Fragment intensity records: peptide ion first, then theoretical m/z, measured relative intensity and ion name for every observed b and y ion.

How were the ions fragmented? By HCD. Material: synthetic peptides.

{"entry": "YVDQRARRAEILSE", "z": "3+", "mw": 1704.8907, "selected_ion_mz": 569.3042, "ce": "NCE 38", "mzs": [148.0604, 235.0925, 263.1390, 348.1765, 378.1660, 445.2356, 487.2749, 522.7935, 523.2861, 558.8047, 623.3260, 661.3403, 662.3256, 664.8733, 679.8680, 736.4100, 771.9210, 779.9261, 817.4414, 889.4639], "intensities": [1.00, 0.97, 0.12, 0.03, 0.05, 0.03, 0.01, 0.05, 0.06, 0.07, 0.30, 0.01, 0.03, 0.11, 0.15, 0.09, 0.12, 0.02, 0.01, 0.01], "annotation": ["y1", "y2", "b2", "y3", "b3", "b7(2+)", "y8(2+)", "y9(2+)", "b8(2+)", "b9(2+)", "b10(2+)", "y6", "b5", "y11(2+)", "b11(2+)", "b12(2+)", "y13(2+)", "b13(2+)", "y7", "b7"]}

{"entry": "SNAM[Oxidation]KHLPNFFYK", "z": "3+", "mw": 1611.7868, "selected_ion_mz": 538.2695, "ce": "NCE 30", "mzs": [147.1128, 202.0822, 273.1194, 310.1761, 343.1580, 399.7000, 408.2080, 420.1548, 457.2445, 464.7500, 505.2478, 548.2497, 578.7820, 597.3269, 604.3130, 652.3162, 670.8446, 685.3086, 706.3632, 718.3559, 763.3846, 798.3927, 815.4086, 928.4927, 1065.5516], "intensities": [0.27, 0.33, 0.10, 0.22, 0.18, 0.17, 0.47, 0.02, 0.13, 0.03, 0.03, 0.02, 0.05, 0.15, 0.18, 0.06, 0.15, 0.09, 0.37, 0.17, 0.07, 0.12, 1.00, 0.16, 0.10], "annotation": ["y1", "b2", "b3", "y2", "b6(2+)", "b7(2+)", "y6(2+)", "b4", "y3", "y7(2+)", "b9(2+)", "b5", "b10(2+)", "y9(2+)", "y4", "b11(2+)", "y10(2+)", "b6", "y11(2+)", "y5", "y12(2+)", "b7", "y6", "y7", "y8"]}

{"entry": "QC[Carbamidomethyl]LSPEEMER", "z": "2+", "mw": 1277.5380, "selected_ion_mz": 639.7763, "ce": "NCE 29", "mzs": [175.1190, 289.0965, 395.6736, 402.1806, 435.2020, 439.1896, 489.2126, 564.2446, 693.2872, 790.3400, 877.3720, 990.4561], "intensities": [0.13, 0.15, 0.24, 0.08, 0.03, 0.06, 0.04, 0.09, 0.09, 1.00, 0.64, 0.49], "annotation": ["y1", "b2", "y6(2+)", "b3", "y3", "y7(2+)", "b4", "y4", "y5", "y6", "y7", "y8"]}